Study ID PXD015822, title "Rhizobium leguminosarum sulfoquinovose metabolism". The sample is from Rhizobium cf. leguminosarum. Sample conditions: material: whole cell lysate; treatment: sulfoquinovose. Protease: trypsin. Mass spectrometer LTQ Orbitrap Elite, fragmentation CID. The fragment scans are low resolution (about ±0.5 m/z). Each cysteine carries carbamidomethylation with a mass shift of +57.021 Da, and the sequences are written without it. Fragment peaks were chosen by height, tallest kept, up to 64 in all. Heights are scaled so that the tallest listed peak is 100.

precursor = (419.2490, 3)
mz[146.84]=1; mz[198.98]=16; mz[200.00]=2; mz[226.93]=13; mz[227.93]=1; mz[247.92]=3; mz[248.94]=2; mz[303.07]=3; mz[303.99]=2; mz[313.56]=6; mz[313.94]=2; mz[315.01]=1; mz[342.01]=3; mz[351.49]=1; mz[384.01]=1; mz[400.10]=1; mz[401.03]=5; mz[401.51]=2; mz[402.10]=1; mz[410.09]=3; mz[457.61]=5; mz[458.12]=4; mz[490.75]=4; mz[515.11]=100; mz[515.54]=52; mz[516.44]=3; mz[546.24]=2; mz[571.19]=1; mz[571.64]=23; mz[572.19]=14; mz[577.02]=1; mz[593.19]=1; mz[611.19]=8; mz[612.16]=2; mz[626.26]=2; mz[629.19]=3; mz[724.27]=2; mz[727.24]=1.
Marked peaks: 303.07 [y2]; 457.61 [y9^2]; 515.11 [y10^2]; 571.64 [y11^2]; 226.93 [b2]; 342.01 [b3]; 198.98 [a2]
Suggested sequence: LLDLVAAAADKR
Estimated confidence: very high
Not ruled out: none
PTMs: none; Molecular formula: C55H98N16O17; Calculated monoisotopic mass: 1254.7296 Da; Mass error: -3.5 ppm; Share of listed intensity explained: 55%; Bond coverage: 4 of 11; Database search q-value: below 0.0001; Measured neutral mass: 1254.725 Da; Residues the ladder does not order: L4-D10, K11-R12